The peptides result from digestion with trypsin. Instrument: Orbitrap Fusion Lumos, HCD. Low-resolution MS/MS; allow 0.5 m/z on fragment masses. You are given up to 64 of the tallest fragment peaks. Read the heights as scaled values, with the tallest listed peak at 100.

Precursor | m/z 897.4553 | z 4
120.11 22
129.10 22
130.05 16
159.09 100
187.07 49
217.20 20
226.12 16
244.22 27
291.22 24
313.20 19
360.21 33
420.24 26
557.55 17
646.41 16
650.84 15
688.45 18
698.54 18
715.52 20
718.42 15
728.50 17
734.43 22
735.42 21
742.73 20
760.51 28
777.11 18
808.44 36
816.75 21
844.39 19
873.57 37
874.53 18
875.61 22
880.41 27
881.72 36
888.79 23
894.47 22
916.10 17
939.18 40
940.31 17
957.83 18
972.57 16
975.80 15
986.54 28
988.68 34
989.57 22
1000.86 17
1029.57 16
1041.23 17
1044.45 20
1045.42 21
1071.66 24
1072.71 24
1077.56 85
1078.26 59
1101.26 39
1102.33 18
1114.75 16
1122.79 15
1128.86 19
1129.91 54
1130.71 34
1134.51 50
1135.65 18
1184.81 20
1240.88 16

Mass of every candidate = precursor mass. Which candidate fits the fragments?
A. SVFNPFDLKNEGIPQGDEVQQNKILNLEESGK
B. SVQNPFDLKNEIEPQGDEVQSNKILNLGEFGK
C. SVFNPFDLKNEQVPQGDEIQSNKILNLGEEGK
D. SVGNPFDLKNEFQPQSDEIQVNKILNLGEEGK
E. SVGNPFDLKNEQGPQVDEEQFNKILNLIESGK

Option E: SVGNPFDLKNEQGPQVDEEQFNKILNLIESGK. Number of matched b and y ions: 10 for A, 9 for B, 9 for C, 11 for D and 25 for E.

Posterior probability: 99%
Interpreted peaks:
291.22	y3
420.24	y4
646.41	y6
760.51	y7
873.57	y8
986.54	y9
1114.75	y10
688.45	y12^2
881.72	y15^2
939.18	y16^2
988.68	y17^2
1101.26	y19^2
1129.91	y20^2
957.83	y25^3
1077.56	y28^3
1134.51	y30^3
187.07	b2
244.22	b3
1072.71	b10
226.12	b3-H2O
159.09	a2
120.11	immonium F
874.53	y8 isotope